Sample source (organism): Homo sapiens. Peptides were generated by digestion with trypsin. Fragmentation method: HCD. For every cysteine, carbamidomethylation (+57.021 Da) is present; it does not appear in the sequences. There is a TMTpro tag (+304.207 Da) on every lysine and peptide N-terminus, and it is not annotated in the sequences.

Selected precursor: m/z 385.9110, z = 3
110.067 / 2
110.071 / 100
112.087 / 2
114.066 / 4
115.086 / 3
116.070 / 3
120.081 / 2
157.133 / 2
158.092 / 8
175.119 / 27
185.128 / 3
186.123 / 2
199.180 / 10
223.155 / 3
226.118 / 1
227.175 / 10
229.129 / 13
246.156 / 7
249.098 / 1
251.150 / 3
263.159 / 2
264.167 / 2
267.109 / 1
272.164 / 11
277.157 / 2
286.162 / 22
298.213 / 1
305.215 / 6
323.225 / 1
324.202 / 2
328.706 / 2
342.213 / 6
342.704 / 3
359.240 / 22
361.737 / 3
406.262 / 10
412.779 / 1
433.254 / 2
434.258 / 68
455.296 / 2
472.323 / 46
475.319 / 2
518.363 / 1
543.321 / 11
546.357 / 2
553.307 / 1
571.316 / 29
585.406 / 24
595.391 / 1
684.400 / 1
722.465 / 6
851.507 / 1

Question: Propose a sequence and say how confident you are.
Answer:
#1 EHLLLAR, probability 0.99

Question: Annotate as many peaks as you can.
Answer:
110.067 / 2 n/a
110.071 / 100 imm. H
112.087 / 2 imm. R-NH3
114.066 / 4 n/a
115.086 / 3 n/a
116.070 / 3 n/a
120.081 / 2 n/a
157.133 / 2 LA-CO internal
158.092 / 8 y1-NH3
175.119 / 27 y1
185.128 / 3 LA internal
186.123 / 2 n/a
199.180 / 10 LL-CO internal
223.155 / 3 HL-CO internal
226.118 / 1 n/a
227.175 / 10 LL internal
229.129 / 13 y2-NH3
246.156 / 7 y2
249.098 / 1 n/a
251.150 / 3 HL internal
263.159 / 2 n/a
264.167 / 2 n/a
267.109 / 1 n/a
272.164 / 11 n/a
277.157 / 2 b2-H2O^2
286.162 / 22 b2^2
298.213 / 1 LLA internal
305.215 / 6 intact tag
323.225 / 1 n/a
324.202 / 2 n/a
328.706 / 2 n/a
342.213 / 6 y3-NH3
342.704 / 3 b3^2
359.240 / 22 y3
361.737 / 3 y6^2
406.262 / 10 a1
412.779 / 1 n/a
433.254 / 2 n/a
434.258 / 68 b1
455.296 / 2 y4-NH3
472.323 / 46 y4
475.319 / 2 n/a
518.363 / 1 n/a
543.321 / 11 a2
546.357 / 2 n/a
553.307 / 1 b2-H2O
571.316 / 29 b2
585.406 / 24 y5
595.391 / 1 n/a
684.400 / 1 b3
722.465 / 6 y6
851.507 / 1 n/a

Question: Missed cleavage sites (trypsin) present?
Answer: No site was missed.

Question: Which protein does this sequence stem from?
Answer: Elongation factor Tu, mitochondrial (TUFM, P49411), residues 166 to 172.